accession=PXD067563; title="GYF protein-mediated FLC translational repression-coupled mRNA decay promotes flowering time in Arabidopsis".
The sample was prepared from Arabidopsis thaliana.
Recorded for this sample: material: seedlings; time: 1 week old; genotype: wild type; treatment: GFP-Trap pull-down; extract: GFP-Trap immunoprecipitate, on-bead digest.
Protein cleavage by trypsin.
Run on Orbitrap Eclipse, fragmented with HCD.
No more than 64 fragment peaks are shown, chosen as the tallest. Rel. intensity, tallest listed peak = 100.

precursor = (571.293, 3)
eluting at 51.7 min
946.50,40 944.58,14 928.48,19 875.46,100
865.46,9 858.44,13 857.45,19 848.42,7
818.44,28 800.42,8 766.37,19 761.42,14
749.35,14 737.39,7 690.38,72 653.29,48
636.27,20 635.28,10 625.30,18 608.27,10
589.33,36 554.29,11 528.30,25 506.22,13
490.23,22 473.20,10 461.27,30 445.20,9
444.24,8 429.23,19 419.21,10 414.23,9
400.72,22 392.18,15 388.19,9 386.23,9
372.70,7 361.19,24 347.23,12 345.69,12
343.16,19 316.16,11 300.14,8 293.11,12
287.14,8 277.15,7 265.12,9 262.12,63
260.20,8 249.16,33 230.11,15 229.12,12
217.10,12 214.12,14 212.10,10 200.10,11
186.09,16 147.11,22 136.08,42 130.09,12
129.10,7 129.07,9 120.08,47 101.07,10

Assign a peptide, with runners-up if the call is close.
FNVEYIAGGATQNSIK
Confidence: 99%

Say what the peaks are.
immonium Q 101.07 | immonium F 120.08 | int(AG) 129.07 | y1-H2O 129.10 | y1-NH3 130.09 | immonium Y 136.08 | y1 147.11 | int(AGG) 186.09 | int(TQ-H2O) 212.10 | int(NV) 214.12 | int(VE) 229.12 | int(TQ) 230.11 | int(YI-CO) 249.16 | y2 260.20 | b2 262.12 | int(EY-CO) 265.12 | int(YI) 277.15 | int(GGAT) 287.14 | int(EY) 293.11 | int(NVE) 343.16 | y6(2+) 345.69 | y3 347.23 | b3 361.19 | int(VEY) 392.18 | y8-H2O(2+) 400.72 | y9-H2O(2+) 429.23 | y4-NH3 444.24 | y4 461.27 | b4-NH3 473.20 | b4 490.23 | int(NVEY) 506.22 | y5 589.33 | a5 625.30 | b5-H2O 635.28 | b5-NH3 636.27 | b5 653.29 | y6 690.38 | b6-NH3 749.35 | y7 761.42 | b6 766.37 | y8-H2O 800.42 | y8 818.44 | y9-H2O 857.45 | y9-NH3 858.44 | y9 875.46 | y10-H2O 928.48 | y10 946.50